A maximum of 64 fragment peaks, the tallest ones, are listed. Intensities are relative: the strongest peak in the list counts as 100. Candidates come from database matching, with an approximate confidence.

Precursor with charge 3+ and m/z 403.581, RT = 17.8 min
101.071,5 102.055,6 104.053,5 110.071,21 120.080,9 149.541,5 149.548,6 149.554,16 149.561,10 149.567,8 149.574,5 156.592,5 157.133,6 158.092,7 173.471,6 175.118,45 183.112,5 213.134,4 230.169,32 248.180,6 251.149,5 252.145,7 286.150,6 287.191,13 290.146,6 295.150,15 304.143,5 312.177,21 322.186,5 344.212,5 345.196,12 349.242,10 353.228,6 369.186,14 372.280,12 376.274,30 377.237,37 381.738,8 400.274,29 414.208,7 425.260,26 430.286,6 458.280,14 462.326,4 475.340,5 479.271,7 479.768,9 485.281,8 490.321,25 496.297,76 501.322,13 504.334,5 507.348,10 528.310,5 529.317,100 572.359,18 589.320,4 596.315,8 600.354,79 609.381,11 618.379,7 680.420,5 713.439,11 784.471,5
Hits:
#1 [TMT6plex]-GIEAIALHR 0.99
Modified residues: a TMT 6/10/11-plex tag on the N-terminus | Elemental formula: C51[13C]4H94N15[15N]O14 | Theoretical neutral mass: 1207.7240 Da | Matched intensity: 62% | Bond coverage: 8 of 8 | Protein's organism: Chaetomium thermophilum | Observed mass: 1207.721 Da
Ions assigned:
529.317	b3+
600.354	b4+
496.297	y4+
175.118	y1+
230.169	tag ion
400.274	b2+
425.260	y3+
312.177	y2+
110.071	immonium H
572.359	a4+
295.150	y2-NH3+
287.191	b1+
501.322	a3+
372.280	a2+
609.381	y5+
713.439	b5+
479.271	y4-NH3+
158.092	y1-NH3+
102.055	immonium E
156.592	y2++
680.420	y6+
251.149	int(LH)
784.471	b6+
322.186	int(ALH)
213.134	y3++

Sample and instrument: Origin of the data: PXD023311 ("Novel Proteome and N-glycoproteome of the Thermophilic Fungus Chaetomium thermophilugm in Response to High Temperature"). The sample derives from Thermochaetoides thermophila. Sample conditions: strain: CGMCC 3.17990; material: mycelium; medium: CCM medium; time: 3 days growth; temperature: 30, 50 and 55 °C mixed in one TMT set; fraction: 12. The protease here was trypsin. Acquisition details: instrument Q Exactive Plus, fragmentation HCD.